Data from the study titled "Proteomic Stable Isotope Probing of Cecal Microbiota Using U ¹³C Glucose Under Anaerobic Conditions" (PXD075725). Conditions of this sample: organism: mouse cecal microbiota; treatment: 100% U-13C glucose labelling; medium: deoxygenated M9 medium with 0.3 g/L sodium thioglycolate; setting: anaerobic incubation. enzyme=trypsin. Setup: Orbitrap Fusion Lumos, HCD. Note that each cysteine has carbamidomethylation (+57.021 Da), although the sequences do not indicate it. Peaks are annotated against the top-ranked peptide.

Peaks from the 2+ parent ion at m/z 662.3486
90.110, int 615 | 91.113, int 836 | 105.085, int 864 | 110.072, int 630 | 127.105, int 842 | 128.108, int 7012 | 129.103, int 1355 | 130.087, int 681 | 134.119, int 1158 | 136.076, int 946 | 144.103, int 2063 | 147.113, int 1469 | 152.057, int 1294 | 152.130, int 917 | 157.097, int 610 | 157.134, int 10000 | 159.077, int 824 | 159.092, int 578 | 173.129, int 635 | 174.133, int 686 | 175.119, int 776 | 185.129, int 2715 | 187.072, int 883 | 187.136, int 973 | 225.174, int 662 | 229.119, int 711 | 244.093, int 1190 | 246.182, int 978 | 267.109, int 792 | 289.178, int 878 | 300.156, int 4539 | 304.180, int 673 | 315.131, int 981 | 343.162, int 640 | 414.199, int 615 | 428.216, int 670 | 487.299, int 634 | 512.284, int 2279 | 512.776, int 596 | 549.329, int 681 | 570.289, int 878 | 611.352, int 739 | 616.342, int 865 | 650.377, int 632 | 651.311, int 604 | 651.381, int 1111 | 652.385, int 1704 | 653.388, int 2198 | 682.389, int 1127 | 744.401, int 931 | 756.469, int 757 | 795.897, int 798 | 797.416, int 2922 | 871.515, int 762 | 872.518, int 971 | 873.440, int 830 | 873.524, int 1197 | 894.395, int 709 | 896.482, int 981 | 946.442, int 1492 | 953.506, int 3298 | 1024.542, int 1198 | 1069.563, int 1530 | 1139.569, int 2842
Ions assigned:
y4+	512.28
y5+ +V	611.35
y6+ +A	682.39
y7+ +D	797.42
y8+ +V	896.48
y9+ +G	953.51
y10+ +A	1024.54
y10++	512.78
y11+ +D	1139.57
y11++	570.29
b2+ +AI	185.13
b3+ +D	300.16
b5+ +AG	428.22
y2-H2O+	229.12
a2+	157.13
int(GV-CO)	129.10
int(GV)	157.10
int(DA-CO)	159.08
int(DA)	187.07
int(DAG)	244.09
int(DAGV)	343.16
imm. H	110.07
Proposed sequence: AIDAGVDAVHKVE 0.99
Modifications: none; Error: -0.3 ppm; Bond coverage: 8 of 12; Neutral mass: 1322.683 Da; Order not fixed by the main ion series: A1-I2, H10-E13